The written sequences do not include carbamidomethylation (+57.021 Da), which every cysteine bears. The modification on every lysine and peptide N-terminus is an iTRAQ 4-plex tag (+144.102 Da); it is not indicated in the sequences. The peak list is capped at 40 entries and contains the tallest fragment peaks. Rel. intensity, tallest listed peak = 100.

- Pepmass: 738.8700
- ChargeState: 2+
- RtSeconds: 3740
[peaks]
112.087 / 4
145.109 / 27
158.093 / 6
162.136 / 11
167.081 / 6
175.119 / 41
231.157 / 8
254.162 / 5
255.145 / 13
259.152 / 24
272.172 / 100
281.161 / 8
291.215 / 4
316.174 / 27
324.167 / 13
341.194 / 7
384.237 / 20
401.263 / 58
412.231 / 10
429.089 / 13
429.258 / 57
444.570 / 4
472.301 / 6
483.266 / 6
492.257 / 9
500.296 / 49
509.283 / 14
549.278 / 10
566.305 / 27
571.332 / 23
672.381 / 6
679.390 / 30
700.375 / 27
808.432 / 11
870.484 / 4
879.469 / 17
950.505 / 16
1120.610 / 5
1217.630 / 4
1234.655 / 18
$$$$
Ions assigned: 175.119 -> y(1) +R | 272.172 -> y(2) +P | 259.152 -> b(1) +N | 316.174 -> b(2) +G | 429.258 -> b(3) +L | 500.296 -> b(4) +A | 571.332 -> b(5) +A | 700.375 -> b(6) +E | 870.484 -> b(8) +LG | 158.093 -> y(1)-NH3 | 254.162 -> y(2)-H2O | 255.145 -> y(2)-NH3 | 341.194 -> y(3)-H3PO4 | 509.283 -> y(5)-H3PO4 | 566.305 -> y(6)-H3PO4 | 679.390 -> y(7)-H3PO4 | 808.432 -> y(8)-H3PO4 | 879.469 -> y(9)-H3PO4 | 1120.610 -> y(12)-H3PO4 | 412.231 -> b(3)-NH3 | 483.266 -> b(4)-NH3 | 950.505 -> b(9)-NH3 | 231.157 -> a(1) | 401.263 -> a(3) | 472.301 -> a(4) | 672.381 -> a(6) | 112.087 -> immonium R-NH3 | 145.109 -> tag ion
First choice: NGLAAELGPAS[+79.9663]PR (almost certain)
Intensity explained: 84% | Backbone bonds with an ion: 9 of 12 | Neutral mass: 1475.725 Da | Stretches of unproven order: L7-G8, P9-S11

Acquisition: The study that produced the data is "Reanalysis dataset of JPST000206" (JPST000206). Sample: Homo sapiens. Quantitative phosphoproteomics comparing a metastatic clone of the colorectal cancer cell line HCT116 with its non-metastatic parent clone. Sample details: strain: HCT116; material: cells; extract: IMAC phosphopeptide enrichment; itraq mix: metastatic clone (116, 117) and non-metastatic parent clone (114, 115). The sample was digested using trypsin. The mass spectrometer was LTQ Orbitrap Velos.